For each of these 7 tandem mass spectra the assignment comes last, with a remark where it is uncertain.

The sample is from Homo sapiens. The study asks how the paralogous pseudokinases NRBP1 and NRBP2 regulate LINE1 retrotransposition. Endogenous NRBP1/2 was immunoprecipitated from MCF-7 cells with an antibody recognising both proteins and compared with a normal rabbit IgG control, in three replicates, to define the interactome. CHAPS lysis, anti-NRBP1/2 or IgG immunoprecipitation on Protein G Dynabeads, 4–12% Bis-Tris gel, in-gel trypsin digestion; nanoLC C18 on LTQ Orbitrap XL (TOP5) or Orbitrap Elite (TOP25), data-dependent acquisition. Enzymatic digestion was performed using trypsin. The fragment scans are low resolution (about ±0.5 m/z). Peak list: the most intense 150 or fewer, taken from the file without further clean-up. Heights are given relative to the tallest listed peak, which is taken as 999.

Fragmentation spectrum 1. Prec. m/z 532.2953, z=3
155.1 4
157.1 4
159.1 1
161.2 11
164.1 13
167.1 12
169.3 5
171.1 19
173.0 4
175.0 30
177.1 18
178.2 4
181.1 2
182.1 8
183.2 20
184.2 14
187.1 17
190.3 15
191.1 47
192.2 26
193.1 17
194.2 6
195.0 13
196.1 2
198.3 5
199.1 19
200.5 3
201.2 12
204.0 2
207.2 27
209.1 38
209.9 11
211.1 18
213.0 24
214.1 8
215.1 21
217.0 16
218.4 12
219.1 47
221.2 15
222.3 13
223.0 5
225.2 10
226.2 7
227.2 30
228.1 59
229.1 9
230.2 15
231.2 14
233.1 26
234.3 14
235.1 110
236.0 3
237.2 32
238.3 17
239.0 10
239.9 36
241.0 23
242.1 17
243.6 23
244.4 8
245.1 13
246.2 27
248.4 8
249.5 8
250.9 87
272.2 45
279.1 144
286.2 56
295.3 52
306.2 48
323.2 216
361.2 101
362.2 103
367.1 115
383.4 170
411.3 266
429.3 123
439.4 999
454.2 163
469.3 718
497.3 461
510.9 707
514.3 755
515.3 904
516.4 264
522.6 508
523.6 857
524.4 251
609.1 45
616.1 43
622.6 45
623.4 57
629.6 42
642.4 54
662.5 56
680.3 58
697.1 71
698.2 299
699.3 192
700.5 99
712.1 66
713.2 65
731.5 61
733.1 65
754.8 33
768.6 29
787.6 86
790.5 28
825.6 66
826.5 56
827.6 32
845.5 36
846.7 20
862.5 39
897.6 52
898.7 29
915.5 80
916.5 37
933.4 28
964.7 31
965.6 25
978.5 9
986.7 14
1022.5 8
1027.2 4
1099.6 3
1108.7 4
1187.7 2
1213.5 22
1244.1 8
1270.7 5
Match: no reliable match
Observed mass: 1593.864 Da

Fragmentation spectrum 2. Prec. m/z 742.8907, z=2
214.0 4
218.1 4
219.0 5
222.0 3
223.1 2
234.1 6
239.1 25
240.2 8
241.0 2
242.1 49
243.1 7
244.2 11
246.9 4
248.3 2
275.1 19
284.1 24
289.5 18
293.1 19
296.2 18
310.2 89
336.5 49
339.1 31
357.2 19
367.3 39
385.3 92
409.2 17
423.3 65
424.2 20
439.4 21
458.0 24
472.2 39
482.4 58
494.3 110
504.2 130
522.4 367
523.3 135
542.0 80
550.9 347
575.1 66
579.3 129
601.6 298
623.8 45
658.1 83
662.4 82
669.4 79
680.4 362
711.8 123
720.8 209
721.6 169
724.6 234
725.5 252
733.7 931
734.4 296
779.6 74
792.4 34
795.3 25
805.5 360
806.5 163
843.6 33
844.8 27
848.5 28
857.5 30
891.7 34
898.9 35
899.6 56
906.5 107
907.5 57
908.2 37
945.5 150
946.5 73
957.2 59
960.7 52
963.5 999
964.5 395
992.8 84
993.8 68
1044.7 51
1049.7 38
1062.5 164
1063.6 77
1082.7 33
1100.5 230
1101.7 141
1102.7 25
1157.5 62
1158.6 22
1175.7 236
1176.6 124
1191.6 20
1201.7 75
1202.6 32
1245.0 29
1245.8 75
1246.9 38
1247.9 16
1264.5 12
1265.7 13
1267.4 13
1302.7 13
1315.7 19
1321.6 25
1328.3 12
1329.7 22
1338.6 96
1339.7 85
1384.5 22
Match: [Delta:H(2)C(2)]-GSITHGTPADVLYK
ID confidence: 90%
Monoisotopic mass: 1483.7671 Da
Error: -0.2 ppm
Bond coverage: 9 of 13
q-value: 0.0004
Observed mass: 1483.767 Da
Peak identities: [(310.2, "y2 +YK"), (423.3, "y3 +L"), (805.5, "y7"), (906.5, "y8 +T"), (1100.5, "y10 +HG"), (550.9, "y10^2"), (1201.7, "y11 +T"), (601.6, "y11^2"), (658.1, "y12^2 +I"), (284.1, "b3 +[Delta:H(2)C(2)]-GSI"), (385.3, "b4 +T"), (579.3, "b6 +HG"), (680.4, "b7 +T"), (848.5, "b9 +PA"), (1062.5, "b11 +DV"), (1175.7, "b12 +L"), (1338.6, "b13 +Y"), (1082.7, "y10-18"), (367.3, "b4-18"), (504.2, "b5-18"), (662.4, "b7-18"), (1044.7, "b11-18"), (1157.5, "b12-18"), (494.3, "a5"), (522.4, "y4 or b5"), (945.5, "b10-18 or y9-18"), (963.5, "y9 or b10"), (733.7, "precursor-18^2"), (424.2, "y3 13C"), (806.5, "y7 13C"), (907.5, "y8 13C"), (1063.6, "b11 13C"), (1101.7, "y10 13C"), (1158.6, "b12-18 13C"), (1176.6, "b12 13C"), (1202.6, "y11 13C"), (1339.7, "b13 13C")]

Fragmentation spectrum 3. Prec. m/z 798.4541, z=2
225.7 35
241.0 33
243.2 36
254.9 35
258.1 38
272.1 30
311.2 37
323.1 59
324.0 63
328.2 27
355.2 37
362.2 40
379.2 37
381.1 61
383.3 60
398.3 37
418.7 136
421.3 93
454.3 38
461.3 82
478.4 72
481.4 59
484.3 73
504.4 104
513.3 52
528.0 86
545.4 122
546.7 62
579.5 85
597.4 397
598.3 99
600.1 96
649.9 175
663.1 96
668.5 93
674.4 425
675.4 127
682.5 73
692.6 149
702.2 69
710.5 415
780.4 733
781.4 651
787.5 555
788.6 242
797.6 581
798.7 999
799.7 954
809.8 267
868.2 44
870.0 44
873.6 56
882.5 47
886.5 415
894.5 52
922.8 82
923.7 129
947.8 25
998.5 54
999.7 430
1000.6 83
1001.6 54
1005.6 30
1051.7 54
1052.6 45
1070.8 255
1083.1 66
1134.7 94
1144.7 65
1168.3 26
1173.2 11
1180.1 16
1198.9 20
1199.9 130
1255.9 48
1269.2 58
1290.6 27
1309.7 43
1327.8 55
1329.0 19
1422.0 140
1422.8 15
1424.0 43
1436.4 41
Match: [Acetyl]-LLEQALVIEEQLR
ID confidence: 90%
Formula: C71H122N18O23
Monoisotopic mass: 1594.8930 Da
Error: +0.4 ppm
Bond coverage: 9 of 12
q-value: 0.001
Observed mass: 1594.894 Da
Peak identities: [(545.4, "y4"), (674.4, "y5 +E"), (787.5, "y6 +I"), (886.5, "y7 +V"), (999.7, "y8 +L"), (1070.8, "y9 +A"), (1198.9, "y10 +Q"), (600.1, "y10^2"), (1327.8, "y11 +E"), (597.4, "b5"), (710.5, "b6 +L"), (922.8, "b8 +VI"), (1051.7, "b9 +E"), (1422.0, "b12 +EQL"), (1309.7, "y11-18"), (579.5, "b5-18"), (692.6, "b6-18"), (682.5, "a6"), (598.3, "b5 13C"), (675.4, "y5 13C"), (788.6, "y6 13C"), (1000.6, "y8 13C"), (1052.6, "b9 13C"), (1329.0, "y11 13C")]

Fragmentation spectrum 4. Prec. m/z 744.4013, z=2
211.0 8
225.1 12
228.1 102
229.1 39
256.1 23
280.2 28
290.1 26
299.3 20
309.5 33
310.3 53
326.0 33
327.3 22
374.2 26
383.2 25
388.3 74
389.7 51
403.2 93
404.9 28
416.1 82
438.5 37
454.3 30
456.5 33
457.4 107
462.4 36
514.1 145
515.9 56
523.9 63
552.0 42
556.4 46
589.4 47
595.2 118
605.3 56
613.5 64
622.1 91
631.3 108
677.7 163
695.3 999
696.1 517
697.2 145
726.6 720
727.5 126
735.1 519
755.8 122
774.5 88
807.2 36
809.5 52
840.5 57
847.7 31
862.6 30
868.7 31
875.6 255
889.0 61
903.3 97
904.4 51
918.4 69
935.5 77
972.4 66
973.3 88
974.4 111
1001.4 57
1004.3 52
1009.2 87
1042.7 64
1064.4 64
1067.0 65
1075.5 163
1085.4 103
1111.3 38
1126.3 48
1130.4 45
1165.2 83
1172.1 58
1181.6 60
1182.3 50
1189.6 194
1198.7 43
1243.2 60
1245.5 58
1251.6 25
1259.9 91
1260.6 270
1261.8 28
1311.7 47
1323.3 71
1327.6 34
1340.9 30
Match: NLANTVTEEILE[Methyl]K
ID confidence: 90%
Formula: C64H110N16O24
Monoisotopic mass: 1486.7879 Da
Error: +0.1 ppm
Bond coverage: 9 of 12
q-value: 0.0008
Observed mass: 1486.788 Da
Peak identities: [(290.1, "y2 +E[Methyl]K"), (403.2, "y3 +L"), (774.5, "y6 +EEI"), (875.6, "y7 +T"), (974.4, "y8 +V"), (1075.5, "y9 +T"), (1189.6, "y10 +N"), (1260.6, "y11 +A"), (228.1, "b2 +NL"), (299.3, "b3 +A"), (514.1, "b5 +NT"), (972.4, "b9"), (1085.4, "b10 +I"), (1198.7, "b11 +L"), (211.0, "b2-17"), (1181.6, "b11-17"), (595.2, "b6-18 or y10^2"), (735.1, "precursor-18^2")]

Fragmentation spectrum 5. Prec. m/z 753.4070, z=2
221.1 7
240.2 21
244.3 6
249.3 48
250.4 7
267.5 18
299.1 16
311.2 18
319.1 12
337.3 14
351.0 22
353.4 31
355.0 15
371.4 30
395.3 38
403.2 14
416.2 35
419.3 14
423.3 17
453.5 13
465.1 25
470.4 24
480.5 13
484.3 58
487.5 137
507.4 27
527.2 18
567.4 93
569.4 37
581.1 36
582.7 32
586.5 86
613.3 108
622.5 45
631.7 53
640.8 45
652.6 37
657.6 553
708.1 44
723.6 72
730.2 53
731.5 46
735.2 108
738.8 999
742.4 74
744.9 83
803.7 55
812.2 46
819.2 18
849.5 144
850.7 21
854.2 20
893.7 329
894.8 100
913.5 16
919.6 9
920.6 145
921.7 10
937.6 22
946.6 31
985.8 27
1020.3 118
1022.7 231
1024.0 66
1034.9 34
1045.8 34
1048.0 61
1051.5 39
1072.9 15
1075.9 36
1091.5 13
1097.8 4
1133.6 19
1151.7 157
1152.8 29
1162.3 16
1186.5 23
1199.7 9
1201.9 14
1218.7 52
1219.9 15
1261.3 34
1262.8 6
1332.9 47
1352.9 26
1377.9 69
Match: [Delta:H(2)C(2)]-SLQEEHVAVAQLR
ID confidence: 85%
Monoisotopic mass: 1504.7998 Da
Error: -0.2 ppm
Bond coverage: 7 of 12
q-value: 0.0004
Observed mass: 1504.799 Da
Peak identities: [(487.5, "y4"), (586.5, "y5 +V"), (657.6, "y6 +A"), (893.7, "y8 +HV"), (1022.7, "y9 +E"), (1151.7, "y10 +E"), (484.3, "b4"), (613.3, "b5 +E"), (849.5, "b7 +HV"), (920.6, "b8 +A"), (1218.7, "b11 +VAQ"), (470.4, "y4-17"), (569.4, "y5-17"), (567.4, "y10-18^2"), (850.7, "b7 13C"), (894.8, "y8 13C"), (921.7, "b8 13C"), (1152.8, "y10 13C")]

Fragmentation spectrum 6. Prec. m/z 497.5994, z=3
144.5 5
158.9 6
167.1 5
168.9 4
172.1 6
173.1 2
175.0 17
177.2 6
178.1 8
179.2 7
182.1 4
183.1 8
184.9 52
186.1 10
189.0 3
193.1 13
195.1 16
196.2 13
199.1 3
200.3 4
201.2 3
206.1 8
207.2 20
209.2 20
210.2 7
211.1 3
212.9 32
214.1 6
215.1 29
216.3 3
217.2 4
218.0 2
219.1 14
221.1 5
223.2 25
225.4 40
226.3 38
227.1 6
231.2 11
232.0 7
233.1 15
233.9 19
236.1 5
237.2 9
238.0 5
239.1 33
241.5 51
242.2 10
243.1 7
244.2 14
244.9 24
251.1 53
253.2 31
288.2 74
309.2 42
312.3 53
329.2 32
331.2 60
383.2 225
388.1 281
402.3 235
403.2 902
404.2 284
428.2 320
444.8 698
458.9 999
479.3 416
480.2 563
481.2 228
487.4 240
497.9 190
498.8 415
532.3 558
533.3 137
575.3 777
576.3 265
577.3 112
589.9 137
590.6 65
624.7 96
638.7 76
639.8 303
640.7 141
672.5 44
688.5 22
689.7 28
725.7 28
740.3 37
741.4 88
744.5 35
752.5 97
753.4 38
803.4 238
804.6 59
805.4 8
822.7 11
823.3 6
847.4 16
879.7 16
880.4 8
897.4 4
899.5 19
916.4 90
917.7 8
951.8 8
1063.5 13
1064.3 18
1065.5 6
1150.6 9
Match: LDELCNDIATKKK
ID confidence: 50%
Observed mass: 1489.776 Da
Peak identities: [(403.2, "y3 +KKK"), (575.3, "y5 +AT"), (688.5, "y6 +I"), (803.4, "y7 +D"), (916.4, "b8"), (458.9, "b8^2"), (402.3, "b7^2 or y7^2"), (404.2, "y3 13C"), (576.3, "y5 13C"), (804.6, "y7 13C")]

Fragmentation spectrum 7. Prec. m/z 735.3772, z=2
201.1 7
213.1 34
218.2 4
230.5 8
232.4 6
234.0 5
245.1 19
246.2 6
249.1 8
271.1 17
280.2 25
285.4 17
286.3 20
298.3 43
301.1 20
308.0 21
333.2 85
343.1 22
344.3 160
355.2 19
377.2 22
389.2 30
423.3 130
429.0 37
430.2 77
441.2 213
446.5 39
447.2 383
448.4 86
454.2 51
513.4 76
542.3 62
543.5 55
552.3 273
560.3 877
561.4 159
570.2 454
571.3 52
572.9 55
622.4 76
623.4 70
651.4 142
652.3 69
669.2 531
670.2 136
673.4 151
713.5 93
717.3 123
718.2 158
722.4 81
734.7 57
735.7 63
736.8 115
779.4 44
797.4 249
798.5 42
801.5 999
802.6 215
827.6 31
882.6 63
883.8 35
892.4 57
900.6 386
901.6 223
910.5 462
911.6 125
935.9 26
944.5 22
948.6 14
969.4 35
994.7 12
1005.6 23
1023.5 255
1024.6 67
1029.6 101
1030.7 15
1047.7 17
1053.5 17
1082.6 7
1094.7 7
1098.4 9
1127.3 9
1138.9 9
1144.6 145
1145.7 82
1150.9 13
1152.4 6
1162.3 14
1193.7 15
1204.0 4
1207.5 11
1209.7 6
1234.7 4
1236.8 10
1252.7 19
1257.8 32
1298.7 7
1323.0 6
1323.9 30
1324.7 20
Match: [Delta:H(2)C(2)]-EGLDEVAGIINDAK
ID confidence: 90%
Monoisotopic mass: 1468.7409 Da
Error: -0.7 ppm
Bond coverage: 10 of 13
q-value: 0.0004
Observed mass: 1468.740 Da
Peak identities: [(218.2, "y2 +AK"), (333.2, "y3 +D"), (447.2, "y4 +N"), (560.3, "y5 +I"), (673.4, "y6 +I"), (801.5, "y8 +AG"), (900.6, "y9 +V"), (1029.6, "y10 +E"), (1144.6, "y11 +D"), (572.9, "y11^2"), (1257.8, "y12 +L"), (213.1, "b2 +[Delta:H(2)C(2)]-EG"), (441.2, "b4 +LD"), (570.2, "b5 +E"), (669.2, "b6 +V"), (797.4, "b8 +AG"), (910.5, "b9 +I"), (1023.5, "b10 +I"), (1252.7, "b12 +ND"), (430.2, "y4-17"), (713.5, "y7-17"), (308.0, "b3-18"), (423.3, "b4-18"), (552.3, "b5-18"), (651.4, "b6-18"), (722.4, "b7-18"), (779.4, "b8-18"), (1005.6, "b10-18"), (298.3, "a3"), (448.4, "y4 13C"), (561.4, "y5 13C"), (571.3, "b5 13C"), (670.2, "b6 13C"), (798.5, "b8 13C"), (802.6, "y8 13C"), (901.6, "y9 13C"), (911.6, "b9 13C"), (1024.6, "b10 13C"), (1030.7, "y10 13C"), (1145.7, "y11 13C")]